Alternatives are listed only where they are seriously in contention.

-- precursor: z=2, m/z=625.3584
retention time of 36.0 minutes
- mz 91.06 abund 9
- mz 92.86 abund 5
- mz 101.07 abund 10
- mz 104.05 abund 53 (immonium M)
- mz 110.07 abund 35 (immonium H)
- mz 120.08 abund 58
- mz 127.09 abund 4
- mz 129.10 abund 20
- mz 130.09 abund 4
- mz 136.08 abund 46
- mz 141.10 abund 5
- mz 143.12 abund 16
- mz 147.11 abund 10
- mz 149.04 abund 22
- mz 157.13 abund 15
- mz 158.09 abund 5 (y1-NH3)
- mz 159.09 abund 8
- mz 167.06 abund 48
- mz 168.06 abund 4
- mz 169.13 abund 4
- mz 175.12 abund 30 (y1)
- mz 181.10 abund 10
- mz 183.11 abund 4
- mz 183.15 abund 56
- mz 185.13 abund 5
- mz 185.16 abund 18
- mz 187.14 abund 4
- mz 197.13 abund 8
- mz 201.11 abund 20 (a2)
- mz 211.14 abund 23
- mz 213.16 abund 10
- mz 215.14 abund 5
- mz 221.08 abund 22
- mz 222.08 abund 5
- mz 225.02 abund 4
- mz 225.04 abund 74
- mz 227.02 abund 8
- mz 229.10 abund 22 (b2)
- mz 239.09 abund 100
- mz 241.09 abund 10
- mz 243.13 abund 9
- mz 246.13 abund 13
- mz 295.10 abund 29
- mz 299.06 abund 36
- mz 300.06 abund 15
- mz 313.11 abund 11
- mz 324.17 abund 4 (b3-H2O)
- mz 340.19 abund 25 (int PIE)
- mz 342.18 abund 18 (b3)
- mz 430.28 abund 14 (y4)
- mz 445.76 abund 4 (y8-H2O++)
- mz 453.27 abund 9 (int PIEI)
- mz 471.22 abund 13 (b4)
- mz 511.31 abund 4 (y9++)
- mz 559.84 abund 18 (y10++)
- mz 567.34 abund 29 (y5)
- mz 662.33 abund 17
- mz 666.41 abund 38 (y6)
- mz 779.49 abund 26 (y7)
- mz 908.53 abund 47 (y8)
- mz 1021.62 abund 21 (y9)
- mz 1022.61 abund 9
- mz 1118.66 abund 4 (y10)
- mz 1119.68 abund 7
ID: MPIEIVHALAR 99%
Precursor error: +0.8 ppm; Explained intensity: 35%; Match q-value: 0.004; Protein match: Fumarate hydratase class II (fumC, A0ABX6ELF4); Specificity: one end was not made by the enzyme

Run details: Recorded for this sample: organism: bioreactor microbial community (Methylocystis, Pseudoxanthomonas, Meiothermus); treatment: methane with selenate as electron acceptor. Protein digestion was performed with trypsin. The instrument was Q Exactive Plus, and the fragmentation method was HCD.